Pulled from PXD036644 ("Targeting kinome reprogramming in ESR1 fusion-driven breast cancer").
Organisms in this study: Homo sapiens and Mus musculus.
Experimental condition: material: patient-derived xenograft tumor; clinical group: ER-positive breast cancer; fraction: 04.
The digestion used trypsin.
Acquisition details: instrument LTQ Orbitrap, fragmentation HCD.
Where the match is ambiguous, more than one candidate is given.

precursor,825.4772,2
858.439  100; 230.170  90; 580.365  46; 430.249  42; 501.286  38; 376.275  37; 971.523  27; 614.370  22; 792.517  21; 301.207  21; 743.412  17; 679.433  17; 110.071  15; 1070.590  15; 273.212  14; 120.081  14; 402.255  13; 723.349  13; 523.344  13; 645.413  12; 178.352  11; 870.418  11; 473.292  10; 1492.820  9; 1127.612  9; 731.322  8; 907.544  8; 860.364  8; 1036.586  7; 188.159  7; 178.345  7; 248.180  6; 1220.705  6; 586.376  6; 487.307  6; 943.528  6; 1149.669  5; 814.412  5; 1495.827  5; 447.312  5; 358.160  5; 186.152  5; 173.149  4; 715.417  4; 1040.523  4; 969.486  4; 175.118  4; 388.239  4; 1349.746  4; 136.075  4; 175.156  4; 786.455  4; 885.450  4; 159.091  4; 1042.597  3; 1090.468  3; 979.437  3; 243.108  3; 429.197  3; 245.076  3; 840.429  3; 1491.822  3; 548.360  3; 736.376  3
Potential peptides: {"(tmt)-AEALEDLVGFK(tmt)": 0.99}
Mods: a TMT 6/10/11-plex tag on the N-terminus and a TMT 6/10/11-plex tag on K11
Bond coverage: 10 of 10
Explained peaks:
858.439: b6
230.170: whole tag
580.365: y3
430.249: b2
501.286: b3
376.275: y1
971.523: b7
614.370: b4
792.517: y5
301.207: b1
743.412: b5
679.433: y4
1070.590: b8
273.212: a1
120.081: imm(F)
402.255: a2
523.344: y2
473.292: a3
1127.612: b9
907.544: y6
1036.586: y7
1220.705: y9
586.376: a4
943.528: a7
1149.669: y8
358.160: internal-LED
715.417: a5
1349.746: y10
1042.597: a8
429.197: internal-ALED
245.076: internal-ED
840.429: b6-H2O